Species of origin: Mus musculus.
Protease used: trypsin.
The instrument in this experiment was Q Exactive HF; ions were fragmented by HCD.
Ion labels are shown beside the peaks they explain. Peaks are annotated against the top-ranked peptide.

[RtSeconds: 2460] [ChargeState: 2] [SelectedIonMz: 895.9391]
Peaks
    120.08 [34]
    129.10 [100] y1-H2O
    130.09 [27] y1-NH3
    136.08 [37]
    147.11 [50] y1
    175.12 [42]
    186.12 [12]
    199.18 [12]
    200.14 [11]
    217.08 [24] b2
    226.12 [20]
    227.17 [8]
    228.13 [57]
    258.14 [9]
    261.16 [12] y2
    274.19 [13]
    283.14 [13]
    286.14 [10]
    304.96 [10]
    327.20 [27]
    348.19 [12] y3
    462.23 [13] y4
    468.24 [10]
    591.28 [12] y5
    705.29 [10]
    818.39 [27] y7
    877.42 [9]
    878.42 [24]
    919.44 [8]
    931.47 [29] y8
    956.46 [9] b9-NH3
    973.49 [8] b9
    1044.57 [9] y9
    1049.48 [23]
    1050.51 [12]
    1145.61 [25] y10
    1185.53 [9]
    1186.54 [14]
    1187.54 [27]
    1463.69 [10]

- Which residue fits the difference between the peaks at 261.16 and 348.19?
  For a gap of 87.03, the match is serine (S), with residue mass 87.03.

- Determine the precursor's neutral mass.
  Take the m/z, subtract 1.00728, multiply what remains by 2, and you get 1789.864 Da.

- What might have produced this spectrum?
  TDEDGKTILNLENSNK
Confidence: confident
Next best: none

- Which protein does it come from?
  Cell division cycle and apoptosis regulator protein 1 (Ccar1, Q8CH18), residues 1058 to 1073.

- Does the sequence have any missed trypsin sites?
  1; cleavage was missed after K6.

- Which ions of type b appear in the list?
  b2 and b9.